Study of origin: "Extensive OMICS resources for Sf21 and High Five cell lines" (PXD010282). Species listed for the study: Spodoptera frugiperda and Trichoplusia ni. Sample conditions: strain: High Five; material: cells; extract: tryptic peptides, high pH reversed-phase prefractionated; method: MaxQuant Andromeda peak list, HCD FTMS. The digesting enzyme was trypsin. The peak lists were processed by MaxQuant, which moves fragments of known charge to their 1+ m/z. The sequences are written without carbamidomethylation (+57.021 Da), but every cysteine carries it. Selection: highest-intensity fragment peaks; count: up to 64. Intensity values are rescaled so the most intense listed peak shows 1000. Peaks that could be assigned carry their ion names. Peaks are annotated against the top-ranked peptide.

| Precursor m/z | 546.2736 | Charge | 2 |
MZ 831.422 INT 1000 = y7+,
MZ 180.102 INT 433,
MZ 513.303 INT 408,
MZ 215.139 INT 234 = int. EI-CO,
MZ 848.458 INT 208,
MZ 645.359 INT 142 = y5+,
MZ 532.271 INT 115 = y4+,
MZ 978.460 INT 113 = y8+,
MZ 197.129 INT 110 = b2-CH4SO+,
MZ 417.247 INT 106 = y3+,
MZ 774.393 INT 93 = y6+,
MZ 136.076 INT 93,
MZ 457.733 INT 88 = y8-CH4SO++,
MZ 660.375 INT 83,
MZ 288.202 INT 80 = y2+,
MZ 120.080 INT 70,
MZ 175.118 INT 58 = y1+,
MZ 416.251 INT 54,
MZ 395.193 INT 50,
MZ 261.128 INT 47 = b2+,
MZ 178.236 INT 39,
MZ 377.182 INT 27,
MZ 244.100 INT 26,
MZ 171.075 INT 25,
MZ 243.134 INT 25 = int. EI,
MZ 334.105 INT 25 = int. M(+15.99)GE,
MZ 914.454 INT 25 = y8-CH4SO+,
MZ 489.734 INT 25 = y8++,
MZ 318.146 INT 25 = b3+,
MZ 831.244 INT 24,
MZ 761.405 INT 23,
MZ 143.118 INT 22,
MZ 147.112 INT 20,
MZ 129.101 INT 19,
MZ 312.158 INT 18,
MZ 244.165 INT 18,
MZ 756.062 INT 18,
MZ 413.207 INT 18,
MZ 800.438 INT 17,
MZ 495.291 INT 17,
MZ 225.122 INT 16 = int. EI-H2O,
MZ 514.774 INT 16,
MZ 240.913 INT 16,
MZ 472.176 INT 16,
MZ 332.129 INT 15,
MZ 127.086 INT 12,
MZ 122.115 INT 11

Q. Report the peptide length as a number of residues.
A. It contains 9 residues.

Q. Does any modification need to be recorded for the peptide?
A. Yes, it is modified: oxidation on M2.

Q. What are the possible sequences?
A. LM(+15.99)GEIDELR
Assignment confidence: high, 99%
Next best: nothing close

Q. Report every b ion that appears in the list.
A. b2 and b3.

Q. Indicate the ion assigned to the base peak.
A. The peak at m/z 831.422 is y7+: the last 7 residues (GEIDELR), charge 1+.

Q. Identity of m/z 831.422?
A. The signal at m/z 831.422 is annotated y7+: the last 7 residues (GEIDELR), charge 1+.

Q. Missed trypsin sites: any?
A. It has none.